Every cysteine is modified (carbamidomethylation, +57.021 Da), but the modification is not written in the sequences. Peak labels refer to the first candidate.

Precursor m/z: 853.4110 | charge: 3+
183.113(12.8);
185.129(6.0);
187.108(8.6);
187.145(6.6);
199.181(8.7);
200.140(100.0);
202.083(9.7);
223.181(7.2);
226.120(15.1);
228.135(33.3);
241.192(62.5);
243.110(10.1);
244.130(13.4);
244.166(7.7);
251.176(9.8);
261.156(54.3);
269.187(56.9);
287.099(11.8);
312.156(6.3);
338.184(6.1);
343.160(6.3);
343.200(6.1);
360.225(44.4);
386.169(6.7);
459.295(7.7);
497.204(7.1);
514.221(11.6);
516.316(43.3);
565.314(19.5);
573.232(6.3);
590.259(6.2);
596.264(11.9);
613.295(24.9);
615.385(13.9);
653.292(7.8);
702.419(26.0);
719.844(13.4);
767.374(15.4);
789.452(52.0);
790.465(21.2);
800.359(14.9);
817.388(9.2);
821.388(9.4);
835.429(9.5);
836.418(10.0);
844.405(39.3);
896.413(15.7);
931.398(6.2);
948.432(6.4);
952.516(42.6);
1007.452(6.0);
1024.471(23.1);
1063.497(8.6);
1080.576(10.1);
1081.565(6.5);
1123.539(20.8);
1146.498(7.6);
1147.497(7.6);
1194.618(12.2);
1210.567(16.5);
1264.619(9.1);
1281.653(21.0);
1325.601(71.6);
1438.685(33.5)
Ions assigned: {"int. SV": 187.108, "a2": 200.140, "int. SN": 202.083, "b2": 228.135, "int. NQ": 243.110, "y2-NH3": 244.130, "y2": 261.156, "int. DGN": 287.099, "b3": 343.160, "y3-NH3": 343.200, "y3": 360.225, "int. DGNV": 386.169, "y4": 459.295, "b5-NH3": 497.204, "y5": 516.316, "b6-NH3": 596.264, "b6": 613.295, "y6": 615.385, "b7-NH3": 653.292, "y7": 702.419, "y8": 789.452, "b8-NH3": 800.359, "b8": 817.388, "b9-NH3": 931.398, "b9": 948.432, "y9": 952.516, "y10": 1080.576, "b11-H2O": 1146.498, "b11-H2O iso1": 1147.497, "y11": 1194.618, "y12-NH3": 1264.619, "y12": 1281.653}
Peptide call: NIDGNVGFMDTLSNQYSSVGVVNK (confidence 99%)
Modified residues: none; Formula: C109H172N30O39S; Bonds covered: 16 of 23; Order taken from the database: N1-I2, G4-V6, G7-F8, D10-L12, N23-K24

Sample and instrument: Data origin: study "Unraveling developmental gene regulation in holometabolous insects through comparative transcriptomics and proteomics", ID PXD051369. Origin (species): Bombyx mori. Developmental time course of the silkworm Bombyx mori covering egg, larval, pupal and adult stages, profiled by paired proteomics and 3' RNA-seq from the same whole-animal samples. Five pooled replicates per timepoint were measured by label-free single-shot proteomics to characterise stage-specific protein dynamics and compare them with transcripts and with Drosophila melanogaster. Sample details: material: whole animal; time: pupa, day 3 post-pupation; stage: pupa. Proteolysis was carried out with trypsin. MS/MS on Orbitrap Exploris 480, fragmentation by HCD.